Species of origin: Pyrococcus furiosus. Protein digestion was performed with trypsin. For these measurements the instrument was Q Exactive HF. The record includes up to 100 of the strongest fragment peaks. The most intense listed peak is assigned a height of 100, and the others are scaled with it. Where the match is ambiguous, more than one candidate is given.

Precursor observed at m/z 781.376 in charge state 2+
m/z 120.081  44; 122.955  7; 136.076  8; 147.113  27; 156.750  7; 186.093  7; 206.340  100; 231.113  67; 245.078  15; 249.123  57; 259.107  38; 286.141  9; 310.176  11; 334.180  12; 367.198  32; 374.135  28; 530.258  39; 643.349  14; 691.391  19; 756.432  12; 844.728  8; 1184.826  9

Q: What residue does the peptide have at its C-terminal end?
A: K, lysine.

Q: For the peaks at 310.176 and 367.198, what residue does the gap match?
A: The residue mass of glycine (G) is 57.021, which matches the gap of 57.022.

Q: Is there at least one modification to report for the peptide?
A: The answer is no.

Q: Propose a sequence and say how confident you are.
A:
  EFDEDGLILYGYK (confident, 99%)

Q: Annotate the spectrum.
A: 147.113: y1, 310.176: y2, 367.198: y3, 530.258: y4, 643.349: y5, 756.432: y6, 259.107: b2-18, 374.135: b3-18, 249.123: a2, 245.078: int DE, 286.141: int DGL, 120.081: Imm-F, 136.076: Imm-Y

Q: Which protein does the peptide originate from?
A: DUF35 domain-containing scaffold protein (acaC, Q51796), residues 116 to 128.

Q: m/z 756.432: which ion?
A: The peak at m/z 756.432 is the ion y6, which here means the last 6 residues (ILYGYK), charge 1+.